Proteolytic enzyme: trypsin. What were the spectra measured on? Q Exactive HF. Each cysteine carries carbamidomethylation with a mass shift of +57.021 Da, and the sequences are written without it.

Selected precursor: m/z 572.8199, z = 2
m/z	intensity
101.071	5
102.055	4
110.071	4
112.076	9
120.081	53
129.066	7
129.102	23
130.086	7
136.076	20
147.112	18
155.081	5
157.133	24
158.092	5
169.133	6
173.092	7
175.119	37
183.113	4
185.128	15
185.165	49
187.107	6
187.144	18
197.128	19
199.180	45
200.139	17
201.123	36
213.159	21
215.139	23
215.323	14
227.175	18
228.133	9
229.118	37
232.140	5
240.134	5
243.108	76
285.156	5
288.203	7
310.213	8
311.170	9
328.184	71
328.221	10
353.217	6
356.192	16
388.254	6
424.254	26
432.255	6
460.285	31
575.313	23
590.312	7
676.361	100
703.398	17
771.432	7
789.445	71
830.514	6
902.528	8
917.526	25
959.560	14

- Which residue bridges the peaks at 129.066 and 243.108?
  A residue mass of 114.043, that of asparagine (N), matches the observed gap of 114.042.

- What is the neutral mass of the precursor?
  1143.625 Da, obtained as 2 × (m/z − 1.00728).

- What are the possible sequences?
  {"AGNLLTDLTAR": "99%"}

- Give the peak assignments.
  175.12 is y1, 460.29 is y4, 575.31 is y5, 676.36 is y6, 789.45 is y7, 902.53 is y8, 129.07 is b2, 243.11 is b3, 356.19 is b4, 158.09 is y1-NH3, 771.43 is y7-H2O, 101.07 is a2, 285.16 is internal-GNL
Further peaks fit a co-eluting peptide: LITLISDAVAK, 2+, precursor 572.35. Ions: 147.11 is y1, 227.18 is b2, 328.22 is b3, 388.25 is y4, 590.31 is y6, 703.40 is y7, 917.53 is y9